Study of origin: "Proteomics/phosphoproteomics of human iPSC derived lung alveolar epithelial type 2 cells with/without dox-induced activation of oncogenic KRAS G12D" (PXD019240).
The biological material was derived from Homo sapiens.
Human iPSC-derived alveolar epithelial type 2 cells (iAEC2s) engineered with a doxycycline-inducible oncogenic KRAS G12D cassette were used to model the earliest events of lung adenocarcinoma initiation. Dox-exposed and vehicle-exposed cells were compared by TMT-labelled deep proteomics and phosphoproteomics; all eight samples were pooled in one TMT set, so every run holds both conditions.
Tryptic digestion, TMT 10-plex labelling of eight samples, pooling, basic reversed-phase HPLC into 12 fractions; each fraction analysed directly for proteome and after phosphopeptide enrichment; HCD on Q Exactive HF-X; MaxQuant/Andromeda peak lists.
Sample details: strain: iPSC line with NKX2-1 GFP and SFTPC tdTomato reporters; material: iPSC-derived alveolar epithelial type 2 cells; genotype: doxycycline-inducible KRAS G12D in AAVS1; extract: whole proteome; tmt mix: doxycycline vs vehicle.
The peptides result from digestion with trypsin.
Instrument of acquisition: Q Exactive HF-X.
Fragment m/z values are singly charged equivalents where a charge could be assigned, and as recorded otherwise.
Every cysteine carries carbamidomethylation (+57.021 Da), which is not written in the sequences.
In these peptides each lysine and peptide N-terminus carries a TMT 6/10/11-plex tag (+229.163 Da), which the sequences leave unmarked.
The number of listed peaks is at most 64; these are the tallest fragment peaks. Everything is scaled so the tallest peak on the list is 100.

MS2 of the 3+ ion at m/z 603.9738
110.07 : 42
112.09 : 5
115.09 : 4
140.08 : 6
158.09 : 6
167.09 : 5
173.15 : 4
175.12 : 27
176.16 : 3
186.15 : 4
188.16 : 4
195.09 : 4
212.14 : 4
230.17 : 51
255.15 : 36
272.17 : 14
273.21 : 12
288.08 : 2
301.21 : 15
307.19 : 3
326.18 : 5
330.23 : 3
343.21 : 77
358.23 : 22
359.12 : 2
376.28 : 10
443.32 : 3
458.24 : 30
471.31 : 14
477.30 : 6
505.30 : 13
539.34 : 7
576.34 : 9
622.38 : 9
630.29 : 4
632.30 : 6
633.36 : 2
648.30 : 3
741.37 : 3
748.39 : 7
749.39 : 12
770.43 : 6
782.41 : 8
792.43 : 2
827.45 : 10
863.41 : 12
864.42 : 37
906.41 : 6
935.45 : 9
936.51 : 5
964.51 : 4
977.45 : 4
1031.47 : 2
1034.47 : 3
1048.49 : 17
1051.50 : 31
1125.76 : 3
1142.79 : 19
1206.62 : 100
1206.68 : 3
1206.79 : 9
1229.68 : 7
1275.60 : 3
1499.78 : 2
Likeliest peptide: QIPSDGHCM[Oxidation]YK
Chance of being right: 99%
Elemental formula: C72[13C]8H126N18[15N]2O23S2
Calculated monoisotopic mass: 1808.8955 Da
Share of listed intensity explained: 25%
Backbone bonds with an ion: 7 of 10
Protein match: Deubiquitinase OTUD6B (OTUD6B, Q8N6M0)
Position in protein: 151-161
Organism: Homo sapiens
Fragment annotation: {"y1": 376.28, "y2": 539.34, "b1": 358.23, "b2": 471.31, "b5": 770.43, "b6": 827.45, "b7": 964.51, "y3-CH4SO": 622.38, "y4-CH4SO": 782.41, "y9-CH4SO": 1275.60, "a1": 330.23, "a2": 443.32, "a7": 936.51, "imm H": 110.07, "cleaved tag": 230.17}